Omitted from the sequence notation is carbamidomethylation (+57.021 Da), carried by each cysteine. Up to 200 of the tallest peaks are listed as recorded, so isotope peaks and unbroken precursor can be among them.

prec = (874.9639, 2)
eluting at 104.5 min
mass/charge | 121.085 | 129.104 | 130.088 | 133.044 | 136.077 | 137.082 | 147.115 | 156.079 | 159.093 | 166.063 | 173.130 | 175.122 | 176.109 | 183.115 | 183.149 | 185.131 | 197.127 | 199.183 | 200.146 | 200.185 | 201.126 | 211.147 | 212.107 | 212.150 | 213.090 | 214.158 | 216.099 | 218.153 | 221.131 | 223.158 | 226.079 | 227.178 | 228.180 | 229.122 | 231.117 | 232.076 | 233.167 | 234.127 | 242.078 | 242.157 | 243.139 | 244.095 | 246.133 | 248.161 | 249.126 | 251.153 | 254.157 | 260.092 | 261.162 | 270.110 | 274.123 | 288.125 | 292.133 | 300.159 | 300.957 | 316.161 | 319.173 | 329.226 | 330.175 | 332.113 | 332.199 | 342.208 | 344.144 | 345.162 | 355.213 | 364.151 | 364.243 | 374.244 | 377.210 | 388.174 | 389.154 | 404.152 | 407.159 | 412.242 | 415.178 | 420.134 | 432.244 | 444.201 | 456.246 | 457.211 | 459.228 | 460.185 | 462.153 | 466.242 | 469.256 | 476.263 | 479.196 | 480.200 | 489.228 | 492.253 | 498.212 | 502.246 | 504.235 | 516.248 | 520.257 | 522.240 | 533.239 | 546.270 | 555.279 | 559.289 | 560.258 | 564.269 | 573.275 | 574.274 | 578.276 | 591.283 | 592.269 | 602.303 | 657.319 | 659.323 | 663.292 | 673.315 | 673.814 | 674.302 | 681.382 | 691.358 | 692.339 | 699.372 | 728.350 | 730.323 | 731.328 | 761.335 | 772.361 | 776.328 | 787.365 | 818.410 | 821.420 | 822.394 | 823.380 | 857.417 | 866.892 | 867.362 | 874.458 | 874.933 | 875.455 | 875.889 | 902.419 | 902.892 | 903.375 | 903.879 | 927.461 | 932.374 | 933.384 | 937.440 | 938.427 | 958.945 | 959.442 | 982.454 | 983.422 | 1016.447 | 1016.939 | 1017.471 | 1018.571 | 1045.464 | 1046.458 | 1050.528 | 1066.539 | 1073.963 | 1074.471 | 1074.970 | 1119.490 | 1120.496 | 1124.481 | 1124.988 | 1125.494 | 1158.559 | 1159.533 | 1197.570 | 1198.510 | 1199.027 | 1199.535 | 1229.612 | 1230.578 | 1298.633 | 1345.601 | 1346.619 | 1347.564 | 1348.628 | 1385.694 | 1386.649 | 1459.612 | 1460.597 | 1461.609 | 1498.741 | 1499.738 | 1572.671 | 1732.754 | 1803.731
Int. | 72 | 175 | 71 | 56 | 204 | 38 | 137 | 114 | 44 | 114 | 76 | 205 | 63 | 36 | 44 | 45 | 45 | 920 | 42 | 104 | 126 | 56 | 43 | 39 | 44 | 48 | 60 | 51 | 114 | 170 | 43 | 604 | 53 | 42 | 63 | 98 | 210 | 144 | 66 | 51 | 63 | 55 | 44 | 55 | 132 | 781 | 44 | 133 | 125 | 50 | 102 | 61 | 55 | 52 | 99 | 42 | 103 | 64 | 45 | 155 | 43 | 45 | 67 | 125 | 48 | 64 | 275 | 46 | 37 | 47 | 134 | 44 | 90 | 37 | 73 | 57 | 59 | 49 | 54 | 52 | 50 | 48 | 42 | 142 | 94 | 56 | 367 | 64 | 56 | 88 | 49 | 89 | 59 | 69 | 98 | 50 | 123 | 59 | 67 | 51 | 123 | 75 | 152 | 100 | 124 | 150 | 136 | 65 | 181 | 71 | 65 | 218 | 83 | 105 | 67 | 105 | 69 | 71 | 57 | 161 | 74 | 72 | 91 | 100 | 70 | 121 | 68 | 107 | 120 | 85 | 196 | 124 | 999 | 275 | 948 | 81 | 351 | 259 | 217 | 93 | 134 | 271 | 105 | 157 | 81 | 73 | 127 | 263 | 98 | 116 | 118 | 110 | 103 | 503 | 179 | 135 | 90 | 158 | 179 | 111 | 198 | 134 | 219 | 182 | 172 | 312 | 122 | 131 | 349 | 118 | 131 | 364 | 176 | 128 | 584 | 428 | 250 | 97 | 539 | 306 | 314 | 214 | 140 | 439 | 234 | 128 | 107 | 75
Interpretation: LHISTFINELDSGFR [confident, 99%]
Chemical formula: C79H121N21O24
Theoretical neutral mass: 1747.8893 Da
Error: +13.7 ppm
Share of listed intensity explained: 13%
Taxon: Homo sapiens
Neutral mass: 1747.913 Da
Cleavage: one end was not made by the enzyme
Order not fixed by the main ion series: E9-D11, S12-F14
Annotation: 175.122 -> y1, 466.242 -> y4, 823.380 -> y7, 937.440 -> y8, 1050.528 -> y9, 1197.570 -> y10, 1298.633 -> y11, 1385.694 -> y12, 1498.741 -> y13, 818.410 -> y14++, 251.153 -> b2, 699.372 -> b6, 681.382 -> b6-H2O, 223.158 -> a2, 1499.738 -> y13 M+1

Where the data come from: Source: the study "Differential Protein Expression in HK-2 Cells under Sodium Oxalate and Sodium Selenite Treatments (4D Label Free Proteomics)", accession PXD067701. The sample material stems from Homo sapiens. Conditions of this sample: strain: HK-2; material: cells. Protease used: trypsin. Spectra were acquired by HCD fragmentation; the instrument was Q Exactive.